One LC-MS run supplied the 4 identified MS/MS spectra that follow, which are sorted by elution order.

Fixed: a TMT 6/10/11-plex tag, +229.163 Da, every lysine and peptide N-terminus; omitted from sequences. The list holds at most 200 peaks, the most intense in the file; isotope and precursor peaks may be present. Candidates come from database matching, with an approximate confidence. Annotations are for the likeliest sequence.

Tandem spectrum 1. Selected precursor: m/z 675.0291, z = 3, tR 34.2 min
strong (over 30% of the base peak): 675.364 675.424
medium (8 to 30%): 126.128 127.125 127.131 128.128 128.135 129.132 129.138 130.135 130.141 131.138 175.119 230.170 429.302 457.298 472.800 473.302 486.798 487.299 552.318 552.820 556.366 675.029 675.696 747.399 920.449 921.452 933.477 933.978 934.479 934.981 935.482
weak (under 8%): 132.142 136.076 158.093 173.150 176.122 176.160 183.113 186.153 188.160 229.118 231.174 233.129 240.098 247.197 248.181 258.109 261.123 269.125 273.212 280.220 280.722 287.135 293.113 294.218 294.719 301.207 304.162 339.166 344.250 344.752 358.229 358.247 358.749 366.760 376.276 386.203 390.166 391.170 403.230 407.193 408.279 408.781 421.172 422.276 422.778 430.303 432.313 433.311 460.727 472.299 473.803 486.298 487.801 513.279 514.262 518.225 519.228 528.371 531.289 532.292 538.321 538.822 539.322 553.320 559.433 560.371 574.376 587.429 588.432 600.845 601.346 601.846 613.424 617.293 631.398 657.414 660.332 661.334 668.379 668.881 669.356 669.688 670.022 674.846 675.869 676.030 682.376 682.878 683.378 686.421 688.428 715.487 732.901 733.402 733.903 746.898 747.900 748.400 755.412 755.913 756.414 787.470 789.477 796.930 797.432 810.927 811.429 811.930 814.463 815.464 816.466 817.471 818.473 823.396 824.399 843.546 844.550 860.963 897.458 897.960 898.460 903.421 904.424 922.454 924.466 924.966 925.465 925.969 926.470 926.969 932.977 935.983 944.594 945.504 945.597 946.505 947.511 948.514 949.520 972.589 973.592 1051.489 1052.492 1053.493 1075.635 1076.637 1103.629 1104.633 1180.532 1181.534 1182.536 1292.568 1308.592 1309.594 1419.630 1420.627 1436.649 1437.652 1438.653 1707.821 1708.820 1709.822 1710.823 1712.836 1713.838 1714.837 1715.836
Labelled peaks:
y1 175.119
y2 304.162
y3 403.230
y4 531.289
y5 660.332
y6 823.396
y7 920.449
y7^2 460.727
y8 1051.489
y9 1180.532
y10 1308.592
y11 1436.649
b1 587.429
b1^2 294.218
b2 715.487
b2^2 358.247
b3 843.546
b3^2 422.276
b4 972.589
b4^2 486.798
b5 1103.629
b5^2 552.318
b6^2 600.845
b7^2 682.376
b8^2 746.898
b9^2 810.927
y1-17 158.093
y2-17 287.135
y3-17 386.203
y4-18 513.279
y4-17 514.262
y7-17 903.421
y11-17 1419.630
a1 559.433
a4 944.594
a5 1075.635
parent-17^3 669.356
parent^3 675.029
int. PYE 390.166
int. YEQ 421.172
int. PYEQ 518.225
int. PYEQV 617.293
imm Y 136.076
whole tag 230.170
tag reporter 126.128
tag reporter 127.125
tag reporter 127.131
tag reporter 128.128
tag reporter 128.135
tag reporter 129.132
tag reporter 129.138
tag reporter 130.135
tag reporter 130.141
tag reporter 131.138
tag reporter 13C 132.142
y1 13C 176.122
whole tag 13C 231.174
b1^2 13C 294.719
b2^2 13C 358.749
int. PYE 13C 391.170
b3^2 13C 422.778
b4^2 13C 487.299
b4^2 13C2 487.801
int. PYEQ 13C 519.228
y4 13C 532.292
b5^2 13C 552.820
b5^2 13C2 553.320
b1 13C 588.432
b6^2 13C 601.346
b6^2 13C2 601.846
y5 13C 661.334
b7^2 13C 682.878
b7^2 13C2 683.378
b8^2 13C 747.399
b8^2 13C2 747.900
b8^2 13C3 748.400
b9^2 13C 811.429
b9^2 13C2 811.930
y6 13C 824.399
b3 13C 844.550
y7-17 13C 904.424
y7 13C 921.452
y7 13C2 922.454
a4 13C 945.597
b4 13C 973.592
y8 13C 1052.492
y8 13C2 1053.493
a5 13C 1076.637
b5 13C 1104.633
y9 13C 1181.534
y9 13C2 1182.536
y10 13C 1309.594
y11-17 13C 1420.627
y11 13C 1437.652
y11 13C2 1438.653
Possible identities:
#1 KQQEMPYEQVER (99%)
Modifications: only the fixed ones
Formula: C82[13C]8H145N21[15N]2O27S
Mass error: +2.2 ppm
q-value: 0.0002
Precursor neutral mass: 2022.065 Da

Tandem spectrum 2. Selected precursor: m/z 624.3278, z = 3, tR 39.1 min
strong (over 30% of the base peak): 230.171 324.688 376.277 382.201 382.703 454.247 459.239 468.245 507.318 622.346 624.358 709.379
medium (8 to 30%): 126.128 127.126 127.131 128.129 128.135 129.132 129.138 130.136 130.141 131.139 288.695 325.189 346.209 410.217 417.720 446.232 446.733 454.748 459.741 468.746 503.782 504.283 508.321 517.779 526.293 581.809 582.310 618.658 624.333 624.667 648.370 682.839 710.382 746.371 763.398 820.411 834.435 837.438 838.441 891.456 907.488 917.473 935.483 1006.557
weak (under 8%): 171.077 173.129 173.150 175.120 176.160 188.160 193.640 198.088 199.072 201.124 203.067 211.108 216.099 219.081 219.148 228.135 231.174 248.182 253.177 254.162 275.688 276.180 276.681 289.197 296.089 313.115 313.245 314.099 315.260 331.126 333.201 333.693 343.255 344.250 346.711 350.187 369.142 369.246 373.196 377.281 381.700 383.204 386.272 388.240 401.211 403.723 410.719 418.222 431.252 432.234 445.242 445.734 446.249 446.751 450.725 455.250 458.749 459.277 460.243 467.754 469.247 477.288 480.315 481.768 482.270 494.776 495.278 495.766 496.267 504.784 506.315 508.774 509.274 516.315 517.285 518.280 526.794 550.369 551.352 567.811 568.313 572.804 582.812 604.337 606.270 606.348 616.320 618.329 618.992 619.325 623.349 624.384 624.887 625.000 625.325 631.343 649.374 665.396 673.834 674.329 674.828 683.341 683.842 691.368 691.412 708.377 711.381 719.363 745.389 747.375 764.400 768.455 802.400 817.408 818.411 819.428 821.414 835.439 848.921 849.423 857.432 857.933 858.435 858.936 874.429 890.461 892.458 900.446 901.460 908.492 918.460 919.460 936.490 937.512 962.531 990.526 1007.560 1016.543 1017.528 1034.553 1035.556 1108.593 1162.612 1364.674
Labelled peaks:
y1 376.277
y2 507.318
y2^2 254.162
y3 622.346
y4 709.379
y5 837.438
y8 1108.593
b1 386.272
b1^2 193.640
b3 648.370
b3^2 324.688
b4 763.398
b4^2 382.201
b5 834.435
b5^2 417.720
b6 935.483
b6^2 468.245
b7 1034.553
b7^2 517.779
b8 1162.612
b8^2 581.809
b10 1364.674
b10^2 682.839
y3-18 604.337
y4-18 691.368
y5-18 819.428
y5-17 820.411
y5-18^2 410.217
b2-17 516.315
b3-17 631.343
b4-18 745.389
b4-17 746.371
b4-18^2 373.196
b5-17 817.408
b6-18 917.473
b6-17 918.460
b6-18^2 459.239
b7-18 1016.543
b7-17 1017.528
b7-18^2 508.774
b8-18^2 572.804
b9-18^2 616.320
b10-18^2 673.834
b10-17^2 674.329
a6 907.488
a7 1006.557
parent-18^3 618.329
parent-17^3 618.658
parent^3 624.333
int. TV-28 173.129
int. QS-18 198.088
int. TV 201.124
int. SD 203.067
int. QS 216.099
int. VQ 228.135
int. QSD-18 313.115
int. QSD 331.126
whole tag 230.171
tag reporter 126.128
tag reporter 127.126
tag reporter 127.131
tag reporter 128.129
tag reporter 128.135
tag reporter 129.132
tag reporter 129.138
tag reporter 130.136
tag reporter 130.141
tag reporter 131.139
whole tag 13C 231.174
b3^2 13C 325.189
y1 13C 377.281
b4^2 13C 382.703
b4^2 13C2 383.204
y5-18^2 13C 410.719
b5^2 13C 418.222
b6-18^2 13C 459.741
b6-18^2 13C2 460.243
b6^2 13C 468.746
b6^2 13C2 469.247
y2 13C 508.321
b7-18^2 13C 509.274
b7^2 13C 518.280
b8^2 13C 582.310
b8^2 13C2 582.812
parent-17^3 13C 618.992
parent-17^3 13C2 619.325
y3 13C 623.349
parent^3 13C 624.667
parent^3 13C2 625.000
b3 13C 649.374
b10-17^2 13C 674.828
b10^2 13C 683.341
b10^2 13C2 683.842
y4 13C 710.382
y4 13C2 711.381
b4-17 13C 747.375
b4 13C 764.400
b5-17 13C 818.411
y5-17 13C 821.414
b5 13C 835.439
y5 13C 838.441
a6 13C 908.492
b6-17 13C 919.460
b6 13C 936.490
a7 13C 1007.560
b7 13C 1035.556
Possible identities:
#1 RFDDATVQSDMK (99%)
Modifications: only the fixed ones
Formula: C74[13C]8H133N19[15N]2O26S
Mass error: -2.4 ppm
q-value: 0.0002
Precursor neutral mass: 1869.962 Da

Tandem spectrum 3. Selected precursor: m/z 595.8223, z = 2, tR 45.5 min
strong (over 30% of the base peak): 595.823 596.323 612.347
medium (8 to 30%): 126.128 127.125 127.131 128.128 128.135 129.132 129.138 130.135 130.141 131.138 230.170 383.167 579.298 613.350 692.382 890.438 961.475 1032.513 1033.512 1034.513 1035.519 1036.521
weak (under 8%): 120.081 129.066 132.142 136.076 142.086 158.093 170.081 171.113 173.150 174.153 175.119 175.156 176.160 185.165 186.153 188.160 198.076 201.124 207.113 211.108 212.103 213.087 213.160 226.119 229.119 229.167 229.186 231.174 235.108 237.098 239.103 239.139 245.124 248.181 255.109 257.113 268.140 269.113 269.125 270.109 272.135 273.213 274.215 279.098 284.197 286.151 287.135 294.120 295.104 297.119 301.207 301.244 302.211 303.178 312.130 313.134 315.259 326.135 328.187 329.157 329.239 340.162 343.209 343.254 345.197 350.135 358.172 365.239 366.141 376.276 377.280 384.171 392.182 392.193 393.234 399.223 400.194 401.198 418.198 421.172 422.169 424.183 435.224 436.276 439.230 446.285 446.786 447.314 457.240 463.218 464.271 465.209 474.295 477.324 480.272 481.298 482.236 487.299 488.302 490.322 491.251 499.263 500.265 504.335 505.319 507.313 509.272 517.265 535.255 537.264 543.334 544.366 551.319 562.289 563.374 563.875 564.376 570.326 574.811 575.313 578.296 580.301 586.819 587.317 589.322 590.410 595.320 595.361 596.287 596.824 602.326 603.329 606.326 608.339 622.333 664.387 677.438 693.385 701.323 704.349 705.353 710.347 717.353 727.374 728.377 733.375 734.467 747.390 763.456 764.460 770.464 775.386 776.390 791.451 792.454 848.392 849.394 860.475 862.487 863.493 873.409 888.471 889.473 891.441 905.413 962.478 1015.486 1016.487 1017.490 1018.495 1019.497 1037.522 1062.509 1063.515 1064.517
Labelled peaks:
y1 175.119
y2 303.178
y4 487.299
y5 602.326
y6 717.353
y7 848.392
b1 343.254
b2 474.295
b3 589.322
b4 704.349
b5 775.386
b6 888.471
y1-17 158.093
y2-17 286.151
a1 315.259
a5 747.390
a6 860.475
parent-18^2 586.819
parent^2 595.823
whole tag 230.170
tag reporter 126.128
tag reporter 127.125
tag reporter 127.131
tag reporter 128.128
tag reporter 128.135
tag reporter 129.132
tag reporter 129.138
tag reporter 130.135
tag reporter 130.141
tag reporter 131.138
tag reporter 13C 132.142
whole tag 13C 231.174
y4 13C 488.302
parent-18^2 13C 587.317
parent^2 13C 596.323
parent^2 13C2 596.824
y5 13C 603.329
b4 13C 705.353
b5 13C 776.390
y7 13C 849.394
b6 13C 889.473
Possible identities:
#1 LMDDAIQR (90%)
Modifications: only the fixed ones
Formula: C47[13C]4H88N13[15N]O16S
Mass error: -2.3 ppm
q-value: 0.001
Precursor neutral mass: 1189.630 Da

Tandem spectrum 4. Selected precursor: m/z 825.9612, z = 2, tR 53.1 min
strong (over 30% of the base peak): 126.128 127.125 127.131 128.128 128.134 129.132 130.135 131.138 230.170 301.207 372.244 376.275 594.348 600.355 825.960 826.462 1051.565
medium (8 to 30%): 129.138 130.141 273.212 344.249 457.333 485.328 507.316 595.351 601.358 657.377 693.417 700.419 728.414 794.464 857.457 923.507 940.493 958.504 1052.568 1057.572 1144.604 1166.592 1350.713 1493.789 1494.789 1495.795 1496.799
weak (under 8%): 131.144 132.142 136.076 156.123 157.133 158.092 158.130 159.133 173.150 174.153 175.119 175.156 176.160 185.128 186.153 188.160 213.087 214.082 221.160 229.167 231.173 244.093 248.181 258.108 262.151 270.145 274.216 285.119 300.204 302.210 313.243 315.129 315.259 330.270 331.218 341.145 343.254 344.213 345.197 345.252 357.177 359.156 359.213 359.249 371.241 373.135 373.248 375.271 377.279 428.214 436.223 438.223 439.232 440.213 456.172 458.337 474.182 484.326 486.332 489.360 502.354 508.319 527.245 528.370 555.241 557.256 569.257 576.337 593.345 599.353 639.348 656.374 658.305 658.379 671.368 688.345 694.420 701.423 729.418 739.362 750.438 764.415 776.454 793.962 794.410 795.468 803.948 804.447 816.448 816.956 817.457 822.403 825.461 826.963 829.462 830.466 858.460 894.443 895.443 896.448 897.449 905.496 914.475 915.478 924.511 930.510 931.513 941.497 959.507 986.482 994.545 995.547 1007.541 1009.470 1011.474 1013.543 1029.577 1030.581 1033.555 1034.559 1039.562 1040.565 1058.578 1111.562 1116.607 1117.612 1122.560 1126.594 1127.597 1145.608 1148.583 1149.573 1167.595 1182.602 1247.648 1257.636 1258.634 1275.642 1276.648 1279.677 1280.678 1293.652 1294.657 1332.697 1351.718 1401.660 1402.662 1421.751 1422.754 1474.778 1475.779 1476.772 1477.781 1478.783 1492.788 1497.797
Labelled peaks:
y1 376.275
y2 507.316
y3 594.348
y4 693.417
y5 794.464
y6 923.507
y7 994.545
y8 1051.565
y9 1166.592
y10 1279.677
y11 1350.713
b1 301.207
b2 372.244
b3 485.328
b4 600.355
b5 657.377
b6 728.414
b7 857.457
b8 958.504
b9 1057.572
b10 1144.604
b11 1275.642
y1-17 359.249
y3-18 576.337
y5-18 776.454
y6-18 905.496
y8-18 1033.555
y9-18 1148.583
y11-18 1332.697
b8-18 940.493
b9-18 1039.562
b10-18 1126.594
b11-18 1257.636
a1 273.212
a2 344.249
a3 457.333
a6 700.419
a7 829.462
a8 930.510
a9 1029.577
a10 1116.607
a11 1247.648
parent-18^2 816.956
parent^2 825.960
int. AI-28 157.133
int. AI 185.128
int. DGA 244.093
int. GAE 258.108
int. AIDG 357.177
int. GAET 359.156
int. DGAE 373.135
whole tag 230.170
tag reporter 126.128
tag reporter 127.125
tag reporter 127.131
tag reporter 128.128
tag reporter 128.134
tag reporter 129.132
tag reporter 129.138
tag reporter 130.135
tag reporter 130.141
tag reporter 131.138
tag reporter 131.144
tag reporter 13C 132.142
whole tag 13C 231.173
a1 13C 274.216
b1 13C 302.210
a2 13C 345.252
b2 13C 373.248
y1 13C 377.279
a3 13C 458.337
b3 13C 486.332
y2 13C 508.319
y3 13C 595.351
b4 13C 601.358
b5 13C 658.379
y4 13C 694.420
a6 13C 701.423
b6 13C 729.418
y5 13C 795.468
parent-18^2 13C 817.457
parent^2 13C 826.462
parent^2 13C2 826.963
a7 13C 830.466
b7 13C 858.460
y6 13C 924.511
a8 13C 931.513
b8-18 13C 941.497
b8 13C 959.507
y7 13C 995.547
a9 13C 1030.581
y8-18 13C 1034.559
b9-18 13C 1040.565
y8 13C 1052.568
b9 13C 1058.578
a10 13C 1117.612
b10-18 13C 1127.597
b10 13C 1145.608
y9 13C 1167.595
b11-18 13C 1258.634
b11 13C 1276.648
y10 13C 1280.678
y11 13C 1351.718
Possible identities:
#1 AAIDGAETVSMK (99%)
Modifications: only the fixed ones
Formula: C65[13C]8H125N15[15N]2O23S
Mass error: +0.9 ppm
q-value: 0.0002
Precursor neutral mass: 1649.908 Da

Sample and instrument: The sample was sourced from Drosophila melanogaster. Proteolysis was carried out with trypsin. Instrument: Orbitrap Fusion, HCD.